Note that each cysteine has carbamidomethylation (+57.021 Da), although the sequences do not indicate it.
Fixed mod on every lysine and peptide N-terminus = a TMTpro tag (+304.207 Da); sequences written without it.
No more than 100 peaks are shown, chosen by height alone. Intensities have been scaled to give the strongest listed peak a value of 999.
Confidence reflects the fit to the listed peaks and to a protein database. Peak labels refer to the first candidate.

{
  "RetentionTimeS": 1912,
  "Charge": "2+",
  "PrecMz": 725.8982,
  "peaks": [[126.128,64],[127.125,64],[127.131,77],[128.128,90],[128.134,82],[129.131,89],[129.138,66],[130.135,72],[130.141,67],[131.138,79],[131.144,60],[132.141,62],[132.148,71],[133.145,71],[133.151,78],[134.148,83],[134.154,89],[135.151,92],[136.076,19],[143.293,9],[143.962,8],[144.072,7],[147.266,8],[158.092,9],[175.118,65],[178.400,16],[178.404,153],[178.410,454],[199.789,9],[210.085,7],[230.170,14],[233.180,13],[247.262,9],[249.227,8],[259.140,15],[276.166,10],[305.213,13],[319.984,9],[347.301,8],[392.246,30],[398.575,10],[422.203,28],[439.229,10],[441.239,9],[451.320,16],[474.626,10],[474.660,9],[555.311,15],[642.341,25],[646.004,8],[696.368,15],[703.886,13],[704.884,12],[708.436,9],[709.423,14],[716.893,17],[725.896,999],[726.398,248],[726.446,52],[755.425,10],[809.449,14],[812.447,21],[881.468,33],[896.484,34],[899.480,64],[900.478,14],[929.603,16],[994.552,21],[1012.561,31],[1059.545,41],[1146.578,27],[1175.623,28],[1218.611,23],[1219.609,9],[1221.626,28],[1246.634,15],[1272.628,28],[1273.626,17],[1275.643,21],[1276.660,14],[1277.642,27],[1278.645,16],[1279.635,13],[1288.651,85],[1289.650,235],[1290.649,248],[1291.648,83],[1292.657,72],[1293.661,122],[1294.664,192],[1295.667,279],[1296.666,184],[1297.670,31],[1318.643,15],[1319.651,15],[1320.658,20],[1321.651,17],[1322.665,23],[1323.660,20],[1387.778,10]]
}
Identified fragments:
175.118 y1 +R
276.166 y2 +T
439.229 y3 +Y
696.368 y6 +GSI
809.449 y7 +L
896.484 y8 +S
1059.545 y9 +Y
392.246 b1 +S
555.311 b2 +Y
642.341 b3 +S
755.425 b4 +L
812.447 b5 +G
899.480 b6 +S
1012.561 b7 +I
1175.623 b8 +Y
158.092 y1-NH3
259.140 y2-NH3
422.203 y3-NH3
881.468 b6-H2O
994.552 b7-H2O
716.893 parent-H2O++
725.896 parent++
136.076 imm(Y)
305.213 intact tag
126.128 reporter ion
127.125 reporter ion
127.131 reporter ion
128.128 reporter ion
128.134 reporter ion
129.131 reporter ion
129.138 reporter ion
130.135 reporter ion
130.141 reporter ion
131.138 reporter ion
131.144 reporter ion
132.141 reporter ion
132.148 reporter ion
133.145 reporter ion
133.151 reporter ion
134.148 reporter ion
134.154 reporter ion
135.151 reporter ion
726.398 parent++ M+1
900.478 b6 M+1
ID: SYSLGSIYTR
Estimated confidence: 0.99
Other candidates: none
PTMs: only the fixed ones
Chemical formula: C59[13C]7H104N14[15N]2O20
Precursor error: +2.1 ppm
Intensity explained: 53%
Protein: Three-prime repair exonuclease 1 (TREX1, Q9NSU2)
Order taken from the database: none

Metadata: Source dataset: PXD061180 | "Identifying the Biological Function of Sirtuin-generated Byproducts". Material from Homo sapiens was analysed. Recorded for this sample: strain: HCT116; material: cell lysate; extract: soluble fraction after 48-58 °C heat gradient; multiplexed treatments: water control, O-acetyl-ADP-ribose, ADP-ribose, nicotinamide, NAD, AMP (1 mM each). Digestion was done with trypsin. For these measurements the instrument was Orbitrap Fusion Lumos and fragmentation was done by HCD.